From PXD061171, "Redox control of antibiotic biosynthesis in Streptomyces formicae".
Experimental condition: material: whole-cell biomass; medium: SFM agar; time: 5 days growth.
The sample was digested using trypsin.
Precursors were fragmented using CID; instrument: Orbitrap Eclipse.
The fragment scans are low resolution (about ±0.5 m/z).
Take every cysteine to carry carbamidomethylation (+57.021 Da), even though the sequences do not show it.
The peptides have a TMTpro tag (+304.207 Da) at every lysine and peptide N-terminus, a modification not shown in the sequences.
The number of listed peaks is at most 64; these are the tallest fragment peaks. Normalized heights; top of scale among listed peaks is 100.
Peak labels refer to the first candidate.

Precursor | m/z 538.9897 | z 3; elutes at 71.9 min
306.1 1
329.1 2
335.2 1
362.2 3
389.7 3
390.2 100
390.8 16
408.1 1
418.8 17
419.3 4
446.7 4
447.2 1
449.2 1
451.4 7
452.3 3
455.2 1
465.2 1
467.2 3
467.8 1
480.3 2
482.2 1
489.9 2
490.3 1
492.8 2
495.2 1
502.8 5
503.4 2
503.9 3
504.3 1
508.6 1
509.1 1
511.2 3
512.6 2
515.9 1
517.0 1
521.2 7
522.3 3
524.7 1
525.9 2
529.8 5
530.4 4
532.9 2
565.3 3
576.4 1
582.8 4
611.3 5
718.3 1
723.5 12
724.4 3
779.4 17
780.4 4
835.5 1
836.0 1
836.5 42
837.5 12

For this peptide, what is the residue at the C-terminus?
Lysine [K].

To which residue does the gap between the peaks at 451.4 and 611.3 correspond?
Taking the difference yields 159.9, in agreement with cysteine (C) with carbamidomethylation, residue mass 160.0.

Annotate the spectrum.
b4^2+ (362.2) | y4^2+ (390.2) | b5^2+ (418.8) | y5^2+ (446.7) | y1 (451.4) | b7^2+ (502.8) | b8^2+ (582.8) | y2 (611.3) | b4 (723.5) | b4 iso1 (724.4) | y4 (779.4) | y4 iso1 (780.4) | b5 (836.5) | b5 iso1 (837.5)

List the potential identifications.
1. TVAFIPACK (almost certain)